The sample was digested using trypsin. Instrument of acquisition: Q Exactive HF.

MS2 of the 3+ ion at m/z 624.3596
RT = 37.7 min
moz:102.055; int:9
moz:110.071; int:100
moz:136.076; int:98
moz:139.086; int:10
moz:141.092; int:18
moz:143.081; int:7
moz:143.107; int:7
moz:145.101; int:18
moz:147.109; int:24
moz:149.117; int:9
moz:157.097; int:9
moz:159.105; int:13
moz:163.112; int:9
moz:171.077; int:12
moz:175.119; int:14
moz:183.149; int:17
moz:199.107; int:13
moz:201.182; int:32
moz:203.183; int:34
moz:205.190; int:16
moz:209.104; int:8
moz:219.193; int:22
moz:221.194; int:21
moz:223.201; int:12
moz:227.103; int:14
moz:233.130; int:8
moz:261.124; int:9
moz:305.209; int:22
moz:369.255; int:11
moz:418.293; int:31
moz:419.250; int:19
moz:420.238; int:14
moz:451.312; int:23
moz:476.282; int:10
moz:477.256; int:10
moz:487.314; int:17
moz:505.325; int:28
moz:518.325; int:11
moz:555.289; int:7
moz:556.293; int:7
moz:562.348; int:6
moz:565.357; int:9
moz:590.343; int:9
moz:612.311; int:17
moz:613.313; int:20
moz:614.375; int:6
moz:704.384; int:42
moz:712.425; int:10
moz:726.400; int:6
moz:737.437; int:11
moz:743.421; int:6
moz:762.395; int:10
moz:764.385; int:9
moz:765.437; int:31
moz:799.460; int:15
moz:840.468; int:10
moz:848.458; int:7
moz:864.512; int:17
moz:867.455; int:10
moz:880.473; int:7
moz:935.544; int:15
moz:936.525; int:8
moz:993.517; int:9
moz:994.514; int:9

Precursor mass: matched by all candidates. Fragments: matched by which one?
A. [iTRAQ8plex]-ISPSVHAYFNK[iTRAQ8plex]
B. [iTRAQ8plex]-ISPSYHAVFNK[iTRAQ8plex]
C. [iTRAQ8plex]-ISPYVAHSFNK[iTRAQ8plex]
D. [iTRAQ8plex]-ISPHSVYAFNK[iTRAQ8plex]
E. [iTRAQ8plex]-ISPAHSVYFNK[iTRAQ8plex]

Which one? C, [iTRAQ8plex]-ISPYVAHSFNK[iTRAQ8plex]. Matched b and y ions: 5 for A, 5 for B, 10 for C, 5 for D and 5 for E.

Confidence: 0.99
Matched peaks: immonium H 110.071; immonium Y 136.076; intact tag 305.209; b1 418.293; y1 451.312; b2-H2O 487.314; b2 505.325; y2 565.357; y3 712.425; b4 765.437; y4 799.460; b5 864.512; b6 935.544; y5 936.525